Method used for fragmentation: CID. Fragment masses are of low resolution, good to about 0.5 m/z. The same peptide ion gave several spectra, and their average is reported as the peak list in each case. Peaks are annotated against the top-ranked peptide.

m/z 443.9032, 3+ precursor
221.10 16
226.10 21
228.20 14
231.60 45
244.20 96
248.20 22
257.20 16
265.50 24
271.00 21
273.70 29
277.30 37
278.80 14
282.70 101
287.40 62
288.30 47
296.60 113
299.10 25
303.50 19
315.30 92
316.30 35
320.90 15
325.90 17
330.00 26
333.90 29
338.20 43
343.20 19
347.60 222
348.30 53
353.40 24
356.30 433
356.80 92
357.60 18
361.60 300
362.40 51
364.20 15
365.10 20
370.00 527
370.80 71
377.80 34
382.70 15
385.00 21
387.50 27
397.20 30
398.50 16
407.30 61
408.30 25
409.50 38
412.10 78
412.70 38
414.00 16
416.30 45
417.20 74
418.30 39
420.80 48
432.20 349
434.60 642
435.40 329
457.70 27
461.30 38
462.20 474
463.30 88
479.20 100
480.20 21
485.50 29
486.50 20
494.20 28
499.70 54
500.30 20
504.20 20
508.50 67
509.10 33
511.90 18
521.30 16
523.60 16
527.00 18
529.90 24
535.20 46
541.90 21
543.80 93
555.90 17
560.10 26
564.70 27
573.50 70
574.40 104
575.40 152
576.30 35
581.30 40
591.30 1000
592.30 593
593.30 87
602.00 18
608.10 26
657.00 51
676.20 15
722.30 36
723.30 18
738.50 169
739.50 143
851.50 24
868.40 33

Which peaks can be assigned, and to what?
244.20,y2
296.60,b5^2+ or y5^2+
315.30,y3
370.00,y6^2+
434.60,b7^2+
462.20,y4
463.30,y4 13C
479.20,b4
480.20,b4 13C
543.80,b9^2+
574.40,b5-H2O or y5-NH3
591.30,y5
738.50,y6
851.50,y7
868.40,b7

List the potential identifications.
QHVNLFEFAPK [99%]

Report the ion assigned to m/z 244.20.
That's y2 at m/z 244.20, in other words the last 2 residues (PK), charge 1+.

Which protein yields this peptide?
Methylenetetrahydrofolate dehydrogenase [NAD(+)] (mtd1, Q9P786), residues 31 to 41.

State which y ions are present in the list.
y2, y3, y4, y5, y6 and y7.